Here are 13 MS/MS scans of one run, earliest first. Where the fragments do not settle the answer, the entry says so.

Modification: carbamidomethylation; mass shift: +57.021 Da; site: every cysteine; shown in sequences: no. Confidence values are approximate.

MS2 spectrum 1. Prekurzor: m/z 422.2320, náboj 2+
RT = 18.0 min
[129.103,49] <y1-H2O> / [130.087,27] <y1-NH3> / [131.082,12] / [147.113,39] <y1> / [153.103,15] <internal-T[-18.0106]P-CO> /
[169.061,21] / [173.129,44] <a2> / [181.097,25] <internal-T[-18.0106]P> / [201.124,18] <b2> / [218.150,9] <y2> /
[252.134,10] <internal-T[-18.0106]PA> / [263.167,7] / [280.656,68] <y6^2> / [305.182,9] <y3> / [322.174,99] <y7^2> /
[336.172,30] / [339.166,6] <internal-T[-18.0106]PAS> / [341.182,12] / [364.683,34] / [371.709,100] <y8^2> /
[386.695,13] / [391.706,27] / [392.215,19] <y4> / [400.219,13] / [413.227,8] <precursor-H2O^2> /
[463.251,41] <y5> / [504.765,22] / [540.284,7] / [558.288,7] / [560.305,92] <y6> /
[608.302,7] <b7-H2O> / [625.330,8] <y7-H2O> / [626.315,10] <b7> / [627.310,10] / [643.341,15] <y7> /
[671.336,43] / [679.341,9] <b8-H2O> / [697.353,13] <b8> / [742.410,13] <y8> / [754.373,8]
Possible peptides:
1. TVT[-18.0106]PASSAK | 0.90
Mods: dehydration on T3; Monoisotopic mass: 842.4498 Da; Mass error: -0.4 ppm; Matched intensity: 74%; Backbone bonds with an ion: 8 of 8; Protein: Dihydropyrimidinase-related protein 2 (DPYSL2, Q16555); Protein positions: 512-520; Protein's organism: Homo sapiens

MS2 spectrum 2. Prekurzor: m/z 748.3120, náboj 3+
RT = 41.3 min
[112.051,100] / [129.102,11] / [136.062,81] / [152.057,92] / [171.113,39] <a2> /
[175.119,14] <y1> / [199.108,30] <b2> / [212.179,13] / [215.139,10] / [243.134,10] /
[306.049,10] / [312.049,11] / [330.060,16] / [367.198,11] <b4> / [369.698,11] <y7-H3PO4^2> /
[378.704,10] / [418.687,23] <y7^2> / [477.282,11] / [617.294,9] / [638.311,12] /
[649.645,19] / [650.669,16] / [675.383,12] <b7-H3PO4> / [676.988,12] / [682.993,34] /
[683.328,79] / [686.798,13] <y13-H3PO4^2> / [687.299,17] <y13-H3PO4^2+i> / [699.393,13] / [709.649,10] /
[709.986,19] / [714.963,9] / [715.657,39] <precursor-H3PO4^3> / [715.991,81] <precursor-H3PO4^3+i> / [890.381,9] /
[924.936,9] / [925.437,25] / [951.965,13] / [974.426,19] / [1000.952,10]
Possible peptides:
1. TPPAPKT[+79.9663]PPS[+79.9663]SGEPPKS[+79.9663]GDR | 0.40
2. TPPAPKT[+79.9663]PPSS[+79.9663]GEPPKS[+79.9663]GDR | 0.35
3. TPPAPKT[+79.9663]PPS[+79.9663]S[+79.9663]GEPPKSGDR | 0.10
Protein: Microtubule-associated protein tau (MAPT, P10636); Protein positions: 492-511; Protein's organism: Homo sapiens

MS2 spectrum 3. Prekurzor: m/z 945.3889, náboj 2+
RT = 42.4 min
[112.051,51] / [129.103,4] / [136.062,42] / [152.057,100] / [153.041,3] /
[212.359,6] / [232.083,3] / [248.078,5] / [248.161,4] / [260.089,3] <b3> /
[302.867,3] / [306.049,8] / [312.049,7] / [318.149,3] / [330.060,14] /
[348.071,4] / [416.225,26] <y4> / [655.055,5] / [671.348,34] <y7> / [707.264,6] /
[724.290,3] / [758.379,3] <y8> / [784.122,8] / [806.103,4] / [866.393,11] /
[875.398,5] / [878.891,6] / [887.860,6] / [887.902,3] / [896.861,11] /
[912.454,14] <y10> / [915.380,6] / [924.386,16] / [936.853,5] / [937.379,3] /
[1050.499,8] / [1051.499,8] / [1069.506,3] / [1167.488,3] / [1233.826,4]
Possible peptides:
1. SGDRSGYSS[+79.9663]PGSPGTPGSR picked at isotope +1 | 0.50
2. SGDRSGYS[+79.9663]SPGSPGTPGSR picked at isotope +1 | 0.10
3. SGDRS[+79.9663]GYSSPGSPGTPGSR picked at isotope +1 | 0.10

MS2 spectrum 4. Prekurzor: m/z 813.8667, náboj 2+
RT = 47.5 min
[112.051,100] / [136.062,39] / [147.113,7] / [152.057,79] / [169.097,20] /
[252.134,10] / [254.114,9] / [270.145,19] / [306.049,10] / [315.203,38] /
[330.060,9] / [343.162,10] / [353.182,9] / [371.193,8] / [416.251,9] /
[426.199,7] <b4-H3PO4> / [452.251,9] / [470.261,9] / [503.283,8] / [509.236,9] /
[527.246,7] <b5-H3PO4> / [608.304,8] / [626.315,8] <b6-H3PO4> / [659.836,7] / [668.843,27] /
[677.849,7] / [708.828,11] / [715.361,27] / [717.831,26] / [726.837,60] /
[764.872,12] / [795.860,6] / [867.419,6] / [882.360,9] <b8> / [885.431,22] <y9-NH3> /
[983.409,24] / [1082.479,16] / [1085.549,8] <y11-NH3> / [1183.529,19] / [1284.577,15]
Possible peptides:
1. NS[+79.9663]LETVGTPDSGRGR picked at isotope +1 | 0.40
2. NSLET[+79.9663]VGTPDSGRGR picked at isotope +1 | 0.10

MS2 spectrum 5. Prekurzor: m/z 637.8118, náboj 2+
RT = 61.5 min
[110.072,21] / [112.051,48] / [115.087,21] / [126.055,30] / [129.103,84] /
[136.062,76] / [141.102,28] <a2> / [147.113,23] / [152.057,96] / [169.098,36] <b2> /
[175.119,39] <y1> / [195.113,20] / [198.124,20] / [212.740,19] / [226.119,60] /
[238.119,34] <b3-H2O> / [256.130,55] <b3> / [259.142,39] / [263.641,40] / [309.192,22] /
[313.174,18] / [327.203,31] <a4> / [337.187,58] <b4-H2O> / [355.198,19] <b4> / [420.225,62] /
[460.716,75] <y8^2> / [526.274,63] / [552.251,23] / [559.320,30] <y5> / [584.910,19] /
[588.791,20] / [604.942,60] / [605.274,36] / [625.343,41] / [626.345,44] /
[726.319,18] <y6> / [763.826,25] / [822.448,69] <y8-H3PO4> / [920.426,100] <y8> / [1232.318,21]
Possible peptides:
1. PASVPPS[+79.9663]PSLSR | 0.95
Mods: phosphorylation on S7; Monoisotopic mass: 1273.6068 Da; Mass error: +1.8 ppm; Matched intensity: 36%; Backbone bonds with an ion: 6 of 11; Protein: Glycogen [starch] synthase, muscle (GYS1, P13807); Protein positions: 639-650; Protein's organism: Homo sapiens

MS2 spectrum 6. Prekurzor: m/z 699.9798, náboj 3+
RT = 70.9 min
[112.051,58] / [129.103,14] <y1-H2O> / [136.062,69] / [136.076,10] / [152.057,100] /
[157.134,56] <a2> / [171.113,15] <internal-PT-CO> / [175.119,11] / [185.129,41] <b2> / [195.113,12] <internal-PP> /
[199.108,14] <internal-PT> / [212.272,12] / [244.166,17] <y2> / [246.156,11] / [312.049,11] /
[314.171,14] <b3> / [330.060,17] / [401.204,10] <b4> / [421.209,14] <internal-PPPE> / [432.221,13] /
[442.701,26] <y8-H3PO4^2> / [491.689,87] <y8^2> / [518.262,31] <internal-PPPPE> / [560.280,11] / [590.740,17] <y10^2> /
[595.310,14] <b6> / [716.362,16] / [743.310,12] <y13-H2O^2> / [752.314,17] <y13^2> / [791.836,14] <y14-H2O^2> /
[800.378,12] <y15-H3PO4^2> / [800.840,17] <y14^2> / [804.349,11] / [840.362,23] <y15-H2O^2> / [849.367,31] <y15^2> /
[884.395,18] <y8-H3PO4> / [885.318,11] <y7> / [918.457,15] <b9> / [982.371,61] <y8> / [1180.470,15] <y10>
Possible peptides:
1. AIESPPPPEPTPADCQS[+79.9663]PK | 0.99
Mods: phosphorylation on S17; Monoisotopic mass: 2096.9126 Da; Mass error: +2.4 ppm; Matched intensity: 64%; Backbone bonds with an ion: 9 of 18; Protein: Caskin-1 (CASKIN1, Q8WXD9); Protein positions: 630-648; Protein's organism: Homo sapiens; Termini: one end was not made by the enzyme

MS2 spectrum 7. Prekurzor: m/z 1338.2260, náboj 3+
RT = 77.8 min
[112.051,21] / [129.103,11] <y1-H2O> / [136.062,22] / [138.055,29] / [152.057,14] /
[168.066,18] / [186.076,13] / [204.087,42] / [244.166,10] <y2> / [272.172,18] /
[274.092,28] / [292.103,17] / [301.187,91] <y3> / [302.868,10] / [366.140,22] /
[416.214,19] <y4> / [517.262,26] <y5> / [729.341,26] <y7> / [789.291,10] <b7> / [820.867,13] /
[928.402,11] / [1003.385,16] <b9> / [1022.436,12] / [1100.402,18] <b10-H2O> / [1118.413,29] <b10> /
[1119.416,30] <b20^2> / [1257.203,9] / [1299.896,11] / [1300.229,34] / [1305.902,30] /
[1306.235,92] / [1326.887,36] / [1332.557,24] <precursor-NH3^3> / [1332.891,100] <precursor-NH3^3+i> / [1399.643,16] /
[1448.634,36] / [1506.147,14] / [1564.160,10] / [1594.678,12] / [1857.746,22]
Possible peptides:
1. EDEKGDDVDDPENQNS[+79.9663]ALADTDASGGLTKESPDTN[+0.9840]GPK | 0.60

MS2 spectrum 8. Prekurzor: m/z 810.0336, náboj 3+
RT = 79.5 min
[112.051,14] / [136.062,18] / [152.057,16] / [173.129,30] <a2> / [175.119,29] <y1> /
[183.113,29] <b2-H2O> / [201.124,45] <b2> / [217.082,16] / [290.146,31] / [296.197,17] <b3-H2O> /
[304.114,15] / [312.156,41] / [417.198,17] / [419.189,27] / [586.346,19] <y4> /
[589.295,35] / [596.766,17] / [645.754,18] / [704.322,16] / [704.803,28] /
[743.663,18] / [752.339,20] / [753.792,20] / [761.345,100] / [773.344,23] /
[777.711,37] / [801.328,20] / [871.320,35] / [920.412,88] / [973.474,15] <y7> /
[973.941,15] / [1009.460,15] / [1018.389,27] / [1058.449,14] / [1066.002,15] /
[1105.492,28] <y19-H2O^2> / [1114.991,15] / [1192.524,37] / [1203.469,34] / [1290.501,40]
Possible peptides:
1. VTLAAN[+0.9840]GKS[+79.9663]ADCSVEEEPWKR | 0.60

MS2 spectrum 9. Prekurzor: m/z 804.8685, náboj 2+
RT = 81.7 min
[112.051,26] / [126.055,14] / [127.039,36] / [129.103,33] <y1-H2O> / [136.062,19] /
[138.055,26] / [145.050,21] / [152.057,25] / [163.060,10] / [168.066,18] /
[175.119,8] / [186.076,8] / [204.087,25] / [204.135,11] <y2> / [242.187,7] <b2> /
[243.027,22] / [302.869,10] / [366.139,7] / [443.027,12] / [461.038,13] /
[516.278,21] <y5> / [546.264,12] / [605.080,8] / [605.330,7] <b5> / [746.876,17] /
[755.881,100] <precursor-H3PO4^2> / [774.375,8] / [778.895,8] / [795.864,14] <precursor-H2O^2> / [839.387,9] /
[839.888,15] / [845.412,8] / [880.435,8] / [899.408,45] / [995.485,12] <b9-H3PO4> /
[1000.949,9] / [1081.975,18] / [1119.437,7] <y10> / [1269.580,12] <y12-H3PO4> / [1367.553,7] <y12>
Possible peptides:
1. KLTFDSSFS[+79.9663]PNTGK | 0.60
2. KLTFDSS[+79.9663]FSPNTGK | 0.15
3. KLTFDS[+79.9663]SFSPNTGK | 0.10
Protein: Non-selective voltage-gated ion channel VDAC1 (VDAC1, P21796); Protein positions: 96-109; Protein's organism: Homo sapiens

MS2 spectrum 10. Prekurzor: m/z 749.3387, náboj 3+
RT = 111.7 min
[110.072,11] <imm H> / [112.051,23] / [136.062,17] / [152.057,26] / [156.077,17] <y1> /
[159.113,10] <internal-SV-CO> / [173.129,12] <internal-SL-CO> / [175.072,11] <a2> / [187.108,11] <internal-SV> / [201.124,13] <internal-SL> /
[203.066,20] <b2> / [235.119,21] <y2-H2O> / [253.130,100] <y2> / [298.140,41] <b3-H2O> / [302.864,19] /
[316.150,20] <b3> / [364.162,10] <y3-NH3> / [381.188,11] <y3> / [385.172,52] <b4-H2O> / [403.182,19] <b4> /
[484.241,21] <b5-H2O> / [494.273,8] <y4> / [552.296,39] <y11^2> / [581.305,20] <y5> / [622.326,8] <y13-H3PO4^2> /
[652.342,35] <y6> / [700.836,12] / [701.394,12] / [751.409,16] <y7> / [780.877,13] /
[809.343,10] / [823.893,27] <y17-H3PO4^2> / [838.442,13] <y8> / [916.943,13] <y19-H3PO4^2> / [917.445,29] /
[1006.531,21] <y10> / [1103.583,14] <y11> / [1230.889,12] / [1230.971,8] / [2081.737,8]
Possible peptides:
1. DSLSVSSNDAS[+79.9663]PPASVASLQPH | 0.90
2. DSLSVSS[+79.9663]NDASPPASVASLQPH | 0.10
Mods: phosphorylation on S11; Monoisotopic mass: 2244.9900 Da; Mass error: +1.9 ppm; Matched intensity: 76%; Backbone bonds with an ion: 13 of 21; Protein: Triple functional domain protein (TRIO, O75962); Protein positions: 1735-1756; Protein's organism: Homo sapiens; Termini: one end was not made by the enzyme

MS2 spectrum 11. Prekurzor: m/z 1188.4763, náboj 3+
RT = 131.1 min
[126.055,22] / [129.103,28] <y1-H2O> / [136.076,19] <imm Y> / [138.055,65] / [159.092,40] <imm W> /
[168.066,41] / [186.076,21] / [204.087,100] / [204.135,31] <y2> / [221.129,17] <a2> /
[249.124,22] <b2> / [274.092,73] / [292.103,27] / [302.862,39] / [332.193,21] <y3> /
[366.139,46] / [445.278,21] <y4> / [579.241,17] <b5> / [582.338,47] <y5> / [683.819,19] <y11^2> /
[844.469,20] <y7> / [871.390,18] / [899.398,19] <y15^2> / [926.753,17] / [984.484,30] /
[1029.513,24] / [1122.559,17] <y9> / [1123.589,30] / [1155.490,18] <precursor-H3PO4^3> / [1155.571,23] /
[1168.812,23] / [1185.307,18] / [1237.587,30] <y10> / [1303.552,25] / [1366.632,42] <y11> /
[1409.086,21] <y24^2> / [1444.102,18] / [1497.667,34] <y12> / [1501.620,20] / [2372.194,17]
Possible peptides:
1. FTSQDS[+79.9663]PDGQYENSEGGWMEDYDYVHLQGK picked at isotope +1 | 0.70
2. FTSQDS[+79.9663]PDGQYEN[+0.9840]SEGGWMEDYDYVHLQGK | 0.10

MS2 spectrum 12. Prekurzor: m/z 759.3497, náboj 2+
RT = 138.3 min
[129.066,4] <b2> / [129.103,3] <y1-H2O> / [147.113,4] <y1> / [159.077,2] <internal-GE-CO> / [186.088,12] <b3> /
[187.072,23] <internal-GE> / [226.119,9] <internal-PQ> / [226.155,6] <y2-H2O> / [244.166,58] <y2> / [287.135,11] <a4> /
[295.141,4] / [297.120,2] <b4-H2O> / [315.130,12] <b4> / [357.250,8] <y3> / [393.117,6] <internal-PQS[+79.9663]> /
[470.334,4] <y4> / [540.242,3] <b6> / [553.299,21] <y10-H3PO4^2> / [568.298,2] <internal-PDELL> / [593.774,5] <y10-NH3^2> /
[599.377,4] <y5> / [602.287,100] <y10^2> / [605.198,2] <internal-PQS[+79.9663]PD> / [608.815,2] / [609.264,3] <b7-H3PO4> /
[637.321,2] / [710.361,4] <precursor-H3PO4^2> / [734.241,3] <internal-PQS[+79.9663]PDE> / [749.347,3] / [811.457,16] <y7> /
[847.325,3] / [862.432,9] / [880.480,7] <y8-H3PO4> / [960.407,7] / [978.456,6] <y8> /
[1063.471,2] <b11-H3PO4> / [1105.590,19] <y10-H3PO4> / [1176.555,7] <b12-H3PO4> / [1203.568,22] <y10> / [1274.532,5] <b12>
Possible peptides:
1. GAGEPQS[+79.9663]PDELLPK | 0.99
Mods: phosphorylation on S7; Monoisotopic mass: 1516.6811 Da; Mass error: +2.5 ppm; Matched intensity: 93%; Backbone bonds with an ion: 10 of 13; Protein: Mitochondrial import receptor subunit TOM22 homolog (TOMM22, Q9NS69); Protein positions: 9-22; Protein's organism: Homo sapiens; Termini: one end was not made by the enzyme

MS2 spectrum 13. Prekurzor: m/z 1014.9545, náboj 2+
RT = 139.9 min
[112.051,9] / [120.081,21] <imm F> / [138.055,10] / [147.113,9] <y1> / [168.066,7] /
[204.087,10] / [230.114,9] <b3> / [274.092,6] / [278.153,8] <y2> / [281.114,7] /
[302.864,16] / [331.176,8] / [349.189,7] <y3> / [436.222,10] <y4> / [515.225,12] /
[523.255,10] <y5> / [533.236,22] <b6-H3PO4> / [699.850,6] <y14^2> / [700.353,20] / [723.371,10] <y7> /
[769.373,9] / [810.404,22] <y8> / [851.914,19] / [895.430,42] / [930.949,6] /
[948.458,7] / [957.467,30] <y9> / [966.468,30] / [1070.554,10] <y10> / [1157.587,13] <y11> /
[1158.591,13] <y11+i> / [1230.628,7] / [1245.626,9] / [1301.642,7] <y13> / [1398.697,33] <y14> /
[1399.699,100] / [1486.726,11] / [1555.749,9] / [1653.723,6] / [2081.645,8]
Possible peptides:
1. AASFSS[+79.9663]PGSSLFSSLSSAMK | 0.70
2. AASFS[+79.9663]SPGSSLFSSLSSAMK | 0.30
Protein: Synapsin-3 (SYN3, O14994); Protein positions: 49-68; Protein's organism: Homo sapiens

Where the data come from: organism=Homo sapiens. Experimental condition: material: brain tissue, entorhinal cortex; clinical group: Alzheimer's disease (Braak stage III-IV); extract: Fe(III)-IMAC phosphopeptide enrichment. The sample was digested using trypsin. MS/MS on Q Exactive HF, fragmentation by HCD.